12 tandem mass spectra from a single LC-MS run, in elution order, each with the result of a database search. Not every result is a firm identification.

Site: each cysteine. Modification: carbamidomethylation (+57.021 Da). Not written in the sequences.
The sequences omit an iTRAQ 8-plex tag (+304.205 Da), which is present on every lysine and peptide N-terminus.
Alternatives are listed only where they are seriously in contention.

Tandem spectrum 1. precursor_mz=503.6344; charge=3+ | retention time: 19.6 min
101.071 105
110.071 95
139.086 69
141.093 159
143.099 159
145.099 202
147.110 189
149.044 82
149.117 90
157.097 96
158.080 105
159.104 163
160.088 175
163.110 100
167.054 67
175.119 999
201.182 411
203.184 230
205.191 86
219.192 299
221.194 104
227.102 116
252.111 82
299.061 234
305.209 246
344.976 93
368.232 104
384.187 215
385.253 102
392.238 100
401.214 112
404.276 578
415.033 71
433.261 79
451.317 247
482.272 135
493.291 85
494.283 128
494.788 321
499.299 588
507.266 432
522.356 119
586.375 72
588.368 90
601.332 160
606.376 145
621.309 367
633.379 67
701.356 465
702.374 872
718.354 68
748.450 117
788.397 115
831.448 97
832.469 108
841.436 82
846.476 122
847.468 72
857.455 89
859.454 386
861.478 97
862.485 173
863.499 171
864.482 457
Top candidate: VTQQPEAK (55%)
Peak identities:
- y1, 451.317
- y2, 522.356
- y4, 748.450
- b1, 404.276
- b3, 633.379
- y6-NH3²⁺, 494.283
- Q immonium, 101.071

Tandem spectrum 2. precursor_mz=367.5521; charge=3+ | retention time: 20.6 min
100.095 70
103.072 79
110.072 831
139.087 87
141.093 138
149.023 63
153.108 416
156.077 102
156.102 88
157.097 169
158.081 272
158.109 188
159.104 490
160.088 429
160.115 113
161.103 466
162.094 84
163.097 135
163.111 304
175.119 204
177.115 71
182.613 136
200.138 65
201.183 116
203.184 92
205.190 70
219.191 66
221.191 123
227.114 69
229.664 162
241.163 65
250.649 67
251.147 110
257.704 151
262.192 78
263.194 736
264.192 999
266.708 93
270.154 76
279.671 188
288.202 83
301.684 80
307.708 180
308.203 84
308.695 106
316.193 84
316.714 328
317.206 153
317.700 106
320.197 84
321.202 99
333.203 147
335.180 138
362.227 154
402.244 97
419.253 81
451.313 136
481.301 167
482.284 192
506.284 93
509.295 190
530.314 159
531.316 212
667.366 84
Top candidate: GGSLGHLR (65%)
Peak identities:
- y1, 175.119
- y2, 288.202
- y4, 482.284
- b1, 362.227
- b2, 419.253
- b3, 506.284
- H immonium, 110.072

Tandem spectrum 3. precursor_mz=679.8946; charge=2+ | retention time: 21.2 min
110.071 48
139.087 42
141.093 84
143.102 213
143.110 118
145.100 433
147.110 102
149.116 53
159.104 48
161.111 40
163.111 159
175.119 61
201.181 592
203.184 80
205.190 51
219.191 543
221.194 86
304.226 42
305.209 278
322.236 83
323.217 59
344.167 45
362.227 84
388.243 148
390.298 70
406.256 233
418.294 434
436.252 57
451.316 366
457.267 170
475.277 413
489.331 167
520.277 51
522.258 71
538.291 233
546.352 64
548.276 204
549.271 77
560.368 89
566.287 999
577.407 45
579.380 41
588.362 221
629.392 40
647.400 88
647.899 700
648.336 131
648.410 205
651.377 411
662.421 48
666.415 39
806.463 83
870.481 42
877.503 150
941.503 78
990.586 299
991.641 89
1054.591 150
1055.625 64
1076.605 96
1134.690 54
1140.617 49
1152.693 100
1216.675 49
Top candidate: LAGM(ox)SQK (90%)
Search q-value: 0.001; Organism: Penaeus vannamei; Order not fixed by the main ion series: none
Peak identities:
- y1, 451.316
- y2, 579.380
- y3, 666.415
- y5, 870.481
- y6, 941.503
- b1, 418.294
- b2, 489.331
- b3, 546.352
- y3-H2O, 648.410
- y5-CH4SO, 806.463
- y6-CH4SO, 877.503
- b4-CH4SO, 629.392
- a1, 390.298
- p-CH4SO²⁺, 647.899
- whole tag, 305.209

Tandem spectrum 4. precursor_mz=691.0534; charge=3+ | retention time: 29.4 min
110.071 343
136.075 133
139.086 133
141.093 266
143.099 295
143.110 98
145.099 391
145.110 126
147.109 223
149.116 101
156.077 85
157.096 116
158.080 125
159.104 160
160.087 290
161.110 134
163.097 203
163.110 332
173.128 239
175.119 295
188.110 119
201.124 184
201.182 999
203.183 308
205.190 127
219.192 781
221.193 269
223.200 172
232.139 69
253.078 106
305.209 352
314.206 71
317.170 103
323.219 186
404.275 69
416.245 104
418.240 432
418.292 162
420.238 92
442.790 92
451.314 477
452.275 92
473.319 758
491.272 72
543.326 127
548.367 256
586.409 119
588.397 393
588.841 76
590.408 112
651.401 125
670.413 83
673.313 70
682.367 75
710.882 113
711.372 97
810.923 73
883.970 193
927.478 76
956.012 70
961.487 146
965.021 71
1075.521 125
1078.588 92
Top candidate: FKYEEDAEK (55%)
Peak identities:
- y1, 451.314
- y3, 651.401
- b1, 452.275
- b2²⁺, 442.790
- b4²⁺, 588.841
- b6²⁺, 710.882
- b8²⁺, 810.923
- Y immonium, 136.075
- whole tag, 305.209

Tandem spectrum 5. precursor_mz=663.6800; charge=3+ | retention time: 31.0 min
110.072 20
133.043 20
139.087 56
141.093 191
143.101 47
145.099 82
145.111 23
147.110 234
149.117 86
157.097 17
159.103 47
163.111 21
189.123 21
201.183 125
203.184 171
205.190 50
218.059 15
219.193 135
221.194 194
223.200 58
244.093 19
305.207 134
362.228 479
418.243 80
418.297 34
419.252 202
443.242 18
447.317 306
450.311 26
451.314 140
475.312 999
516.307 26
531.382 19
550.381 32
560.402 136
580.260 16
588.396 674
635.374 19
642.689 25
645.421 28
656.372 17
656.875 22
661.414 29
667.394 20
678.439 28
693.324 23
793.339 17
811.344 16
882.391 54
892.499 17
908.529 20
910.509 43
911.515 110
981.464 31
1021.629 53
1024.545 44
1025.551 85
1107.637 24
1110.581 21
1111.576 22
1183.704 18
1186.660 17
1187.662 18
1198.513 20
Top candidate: CDSGSAVCGIQVK (90%)
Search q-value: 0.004; Organism: Penaeus vannamei; Order not fixed by the main ion series: C1-D2, S3-S5, C8-G9
Peak identities:
- y1, 451.314
- y2, 550.381
- y3, 678.439
- y7, 1107.637
- b2, 580.260
- b5, 811.344
- b6, 882.391
- b7, 981.464
- b9, 1198.513
- y3-NH3, 661.414
- b5-H2O, 793.339
- C(cam) immonium, 133.043

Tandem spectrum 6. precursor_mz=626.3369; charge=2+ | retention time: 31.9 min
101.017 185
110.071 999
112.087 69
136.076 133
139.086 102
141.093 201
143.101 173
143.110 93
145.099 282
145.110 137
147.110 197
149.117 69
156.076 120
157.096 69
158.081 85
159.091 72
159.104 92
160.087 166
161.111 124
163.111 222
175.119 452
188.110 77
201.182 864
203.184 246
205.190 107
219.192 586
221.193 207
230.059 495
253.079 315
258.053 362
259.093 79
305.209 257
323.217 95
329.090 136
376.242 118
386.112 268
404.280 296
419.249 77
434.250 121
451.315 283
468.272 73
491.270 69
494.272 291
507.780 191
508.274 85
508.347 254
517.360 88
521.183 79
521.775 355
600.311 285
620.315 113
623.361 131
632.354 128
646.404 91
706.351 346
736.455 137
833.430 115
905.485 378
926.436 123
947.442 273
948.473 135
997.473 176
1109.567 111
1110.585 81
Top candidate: AEDVNIMR (35%)
Peak identities:
- y1, 175.119
- y5, 632.354
- b3, 620.315
- b5, 833.430
- R-NH3 immonium, 112.087

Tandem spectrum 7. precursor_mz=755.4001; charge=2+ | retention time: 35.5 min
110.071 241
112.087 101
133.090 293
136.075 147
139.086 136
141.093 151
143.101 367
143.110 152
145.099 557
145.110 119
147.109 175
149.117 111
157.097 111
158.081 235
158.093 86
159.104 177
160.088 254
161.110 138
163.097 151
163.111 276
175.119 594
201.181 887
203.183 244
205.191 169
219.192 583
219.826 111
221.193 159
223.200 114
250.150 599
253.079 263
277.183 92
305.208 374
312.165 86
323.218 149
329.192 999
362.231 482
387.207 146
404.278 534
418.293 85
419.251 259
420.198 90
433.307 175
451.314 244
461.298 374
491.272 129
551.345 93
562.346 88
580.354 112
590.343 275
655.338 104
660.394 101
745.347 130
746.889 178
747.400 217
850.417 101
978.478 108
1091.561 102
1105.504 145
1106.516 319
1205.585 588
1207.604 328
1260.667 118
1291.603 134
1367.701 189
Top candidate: NLQSITEMNR (65%)
Peak identities:
- y1, 175.119
- y3, 420.198
- y7, 850.417
- y8, 978.478
- y9, 1091.561
- b1, 419.251
- b3, 660.394
- y1-NH3, 158.093
- p-NH3²⁺, 746.889
- R-NH3 immonium, 112.087

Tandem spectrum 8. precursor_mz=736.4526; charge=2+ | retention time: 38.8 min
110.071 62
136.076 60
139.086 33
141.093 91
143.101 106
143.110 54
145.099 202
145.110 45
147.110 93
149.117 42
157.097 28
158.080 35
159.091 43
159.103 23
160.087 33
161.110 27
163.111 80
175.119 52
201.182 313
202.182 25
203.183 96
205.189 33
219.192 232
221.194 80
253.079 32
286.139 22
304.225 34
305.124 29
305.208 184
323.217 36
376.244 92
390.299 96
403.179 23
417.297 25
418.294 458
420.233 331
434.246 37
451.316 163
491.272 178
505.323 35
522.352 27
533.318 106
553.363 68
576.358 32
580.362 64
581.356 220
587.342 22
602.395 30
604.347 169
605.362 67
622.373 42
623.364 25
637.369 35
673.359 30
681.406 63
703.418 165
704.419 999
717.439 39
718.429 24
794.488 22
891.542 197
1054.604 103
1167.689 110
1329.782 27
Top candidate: LYPLTEK (95%)
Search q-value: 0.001; Organism: Penaeus vannamei; Order not fixed by the main ion series: none
Peak identities:
- y1, 451.316
- y2, 580.362
- y3, 681.406
- y4, 794.488
- y5, 891.542
- y6, 1054.604
- b1, 418.294
- b2, 581.356
- a1, 390.299
- a2, 553.363
- Y immonium, 136.076

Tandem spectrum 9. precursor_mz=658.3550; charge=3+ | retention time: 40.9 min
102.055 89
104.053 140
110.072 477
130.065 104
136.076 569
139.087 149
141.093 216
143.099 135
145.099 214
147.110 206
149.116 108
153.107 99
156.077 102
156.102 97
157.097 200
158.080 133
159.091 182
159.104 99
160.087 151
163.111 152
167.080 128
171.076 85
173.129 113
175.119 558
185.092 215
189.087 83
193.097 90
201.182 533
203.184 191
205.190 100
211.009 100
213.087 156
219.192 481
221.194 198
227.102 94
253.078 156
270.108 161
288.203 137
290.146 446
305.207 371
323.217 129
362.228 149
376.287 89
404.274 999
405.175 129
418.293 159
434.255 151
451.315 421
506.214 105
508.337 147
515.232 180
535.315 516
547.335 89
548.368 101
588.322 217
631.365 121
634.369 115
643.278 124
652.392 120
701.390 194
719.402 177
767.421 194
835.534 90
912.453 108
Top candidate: ELSWADTVDGSGK (75%)
Peak identities:
- y1, 451.315
- y2, 508.337
- y4, 652.392
- y5, 767.421
- b1, 434.255
- b2, 547.335
- b3, 634.369
- E immonium, 102.055
- W immonium, 159.091

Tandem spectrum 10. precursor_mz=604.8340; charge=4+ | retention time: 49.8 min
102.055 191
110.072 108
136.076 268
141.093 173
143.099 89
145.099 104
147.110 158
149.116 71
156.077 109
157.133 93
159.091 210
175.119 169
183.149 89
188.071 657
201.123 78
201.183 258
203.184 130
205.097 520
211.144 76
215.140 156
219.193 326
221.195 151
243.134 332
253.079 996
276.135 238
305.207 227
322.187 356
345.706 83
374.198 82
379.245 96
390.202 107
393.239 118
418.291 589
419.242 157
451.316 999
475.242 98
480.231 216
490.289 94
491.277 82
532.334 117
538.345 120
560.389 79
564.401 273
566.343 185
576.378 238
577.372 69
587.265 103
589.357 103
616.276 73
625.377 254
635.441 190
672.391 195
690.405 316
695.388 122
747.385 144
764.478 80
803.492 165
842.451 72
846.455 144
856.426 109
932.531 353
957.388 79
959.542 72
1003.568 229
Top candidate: GQQEVLQEYGELISSK (90%)
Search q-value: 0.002; Organism: Penaeus vannamei; Order not fixed by the main ion series: G1-Q2, Q3-E4, Q7-I13
Peak identities:
- y1, 451.316
- y2, 538.345
- y3, 625.377
- b2, 490.289
- b4, 747.385
- b5, 846.455
- b6, 959.542
- E immonium, 102.055
- Y immonium, 136.076
- whole tag, 305.207

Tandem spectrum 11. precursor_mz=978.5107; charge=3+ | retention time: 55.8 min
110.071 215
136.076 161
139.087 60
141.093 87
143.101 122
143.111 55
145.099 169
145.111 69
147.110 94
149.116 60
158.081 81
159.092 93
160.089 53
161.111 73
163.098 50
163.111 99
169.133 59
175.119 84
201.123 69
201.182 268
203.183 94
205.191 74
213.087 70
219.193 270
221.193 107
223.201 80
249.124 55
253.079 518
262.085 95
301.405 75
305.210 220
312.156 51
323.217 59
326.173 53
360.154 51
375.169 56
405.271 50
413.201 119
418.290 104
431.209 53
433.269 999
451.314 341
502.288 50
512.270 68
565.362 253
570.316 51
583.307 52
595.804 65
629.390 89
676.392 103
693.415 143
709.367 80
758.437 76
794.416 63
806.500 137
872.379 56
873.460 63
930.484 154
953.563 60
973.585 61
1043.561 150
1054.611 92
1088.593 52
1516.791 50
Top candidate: QPVEDGIM(ox)NIADFETFLQNK (99%)
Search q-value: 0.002; Organism: Penaeus vannamei; Order not fixed by the main ion series: P2-V3, M8-I10, A11-E14
Peak identities:
- y1, 451.314
- y2, 565.362
- y3, 693.415
- y4, 806.500
- y5, 953.563
- y6, 1054.611
- y10, 1516.791
- b1, 433.269
- b3, 629.390
- b4, 758.437
- b5, 873.460
- b6, 930.484
- b7, 1043.561
- y3-NH3, 676.392
- a1, 405.271
- int. IM(ox)N, 375.169
- whole tag, 305.210

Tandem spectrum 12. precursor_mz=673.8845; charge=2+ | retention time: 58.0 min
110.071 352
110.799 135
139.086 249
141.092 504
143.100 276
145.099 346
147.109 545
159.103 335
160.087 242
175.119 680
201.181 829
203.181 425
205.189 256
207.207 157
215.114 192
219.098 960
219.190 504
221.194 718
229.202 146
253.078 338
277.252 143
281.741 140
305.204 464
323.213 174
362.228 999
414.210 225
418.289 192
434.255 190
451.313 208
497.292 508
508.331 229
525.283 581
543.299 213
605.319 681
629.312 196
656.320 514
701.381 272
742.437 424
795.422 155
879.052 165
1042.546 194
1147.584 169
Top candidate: no peptide assigned

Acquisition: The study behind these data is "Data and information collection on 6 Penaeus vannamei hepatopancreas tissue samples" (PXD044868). The biological material was derived from Penaeus vannamei. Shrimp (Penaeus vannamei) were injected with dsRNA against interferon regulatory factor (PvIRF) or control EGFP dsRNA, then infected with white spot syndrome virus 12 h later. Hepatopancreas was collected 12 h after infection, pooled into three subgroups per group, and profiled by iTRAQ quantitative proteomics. Cleavage enzyme: trypsin. Analysis was carried out on Q Exactive HF.